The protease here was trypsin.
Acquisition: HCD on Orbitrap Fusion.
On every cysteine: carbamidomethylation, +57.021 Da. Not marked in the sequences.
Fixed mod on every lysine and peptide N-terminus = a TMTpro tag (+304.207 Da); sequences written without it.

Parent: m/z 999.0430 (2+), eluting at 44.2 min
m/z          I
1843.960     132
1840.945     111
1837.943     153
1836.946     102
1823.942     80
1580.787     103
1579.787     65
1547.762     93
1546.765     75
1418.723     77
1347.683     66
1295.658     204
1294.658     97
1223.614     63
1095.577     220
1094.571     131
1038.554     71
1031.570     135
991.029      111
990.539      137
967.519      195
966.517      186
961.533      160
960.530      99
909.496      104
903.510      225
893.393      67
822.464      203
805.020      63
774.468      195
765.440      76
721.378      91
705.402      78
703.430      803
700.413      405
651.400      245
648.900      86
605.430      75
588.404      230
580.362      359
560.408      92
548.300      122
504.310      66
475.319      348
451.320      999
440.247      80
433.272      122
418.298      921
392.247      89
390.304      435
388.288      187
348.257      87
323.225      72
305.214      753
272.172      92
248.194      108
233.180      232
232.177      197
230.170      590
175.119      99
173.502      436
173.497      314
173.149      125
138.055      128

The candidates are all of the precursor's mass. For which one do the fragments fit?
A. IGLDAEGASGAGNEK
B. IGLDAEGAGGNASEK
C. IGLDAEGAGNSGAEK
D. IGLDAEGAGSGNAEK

D fits best. b and y ions that find a matching peak: 17 for A, 17 for B, 18 for C and 20 for D.

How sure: confident
Explained peaks:
y1: 451.320
y2: 580.362
y3: 651.400
y4: 765.440
y5: 822.464
y6: 909.496
y7: 966.517
y9: 1094.571
y10: 1223.614
y11: 1294.658
y14: 1579.787
b1: 418.298
b2: 475.319
b3: 588.404
b4: 703.430
b5: 774.468
b6: 903.510
b7: 960.530
b8: 1031.570
b14: 1546.765
a1: 390.304
a3: 560.408
cleaved tag: 305.214
y7 13C: 967.519
b14 13C: 1547.762
y14 13C: 1580.787